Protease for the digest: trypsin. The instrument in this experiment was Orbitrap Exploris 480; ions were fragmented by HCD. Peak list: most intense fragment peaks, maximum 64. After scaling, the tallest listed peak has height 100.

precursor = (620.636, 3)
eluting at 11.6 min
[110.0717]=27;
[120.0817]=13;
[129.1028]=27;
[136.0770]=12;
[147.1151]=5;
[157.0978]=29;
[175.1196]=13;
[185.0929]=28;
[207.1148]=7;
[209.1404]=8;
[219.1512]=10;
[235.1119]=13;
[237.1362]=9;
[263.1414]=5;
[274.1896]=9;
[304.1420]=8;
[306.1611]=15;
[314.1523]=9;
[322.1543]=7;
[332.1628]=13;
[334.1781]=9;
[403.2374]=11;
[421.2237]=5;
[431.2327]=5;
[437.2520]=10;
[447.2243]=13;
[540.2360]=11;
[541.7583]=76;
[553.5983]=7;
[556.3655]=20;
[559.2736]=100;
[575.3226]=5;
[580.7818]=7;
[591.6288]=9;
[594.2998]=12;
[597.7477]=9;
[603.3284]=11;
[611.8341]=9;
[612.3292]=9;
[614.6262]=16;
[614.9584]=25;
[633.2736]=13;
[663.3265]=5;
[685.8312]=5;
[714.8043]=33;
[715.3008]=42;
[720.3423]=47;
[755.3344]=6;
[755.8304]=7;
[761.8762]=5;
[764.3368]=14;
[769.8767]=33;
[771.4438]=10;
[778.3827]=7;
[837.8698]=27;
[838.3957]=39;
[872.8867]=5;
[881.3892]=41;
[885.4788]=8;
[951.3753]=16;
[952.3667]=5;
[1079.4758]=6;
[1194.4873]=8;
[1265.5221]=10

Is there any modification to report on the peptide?
No, none.

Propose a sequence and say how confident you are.
1. SPHVNKDSREQFEMR [confident]

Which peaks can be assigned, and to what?
y(13)+++ 559.2736
y(8)++ 541.7583
y(11)++ 720.3423
y(12)++ 769.8767
a(2) 157.0978
b(2) 185.0929
imm. H 110.0717
precursor-NH3+++ 614.9584
precursor-H2O+++ 614.6262
y(2) 306.1611
y(1) 175.1196
imm. F 120.0817
y(14)+++ 591.6288
b(3)-H2O 304.1420
b(3) 322.1543
b(7) 778.3827
b(4) 421.2237
y(10)++ 663.3265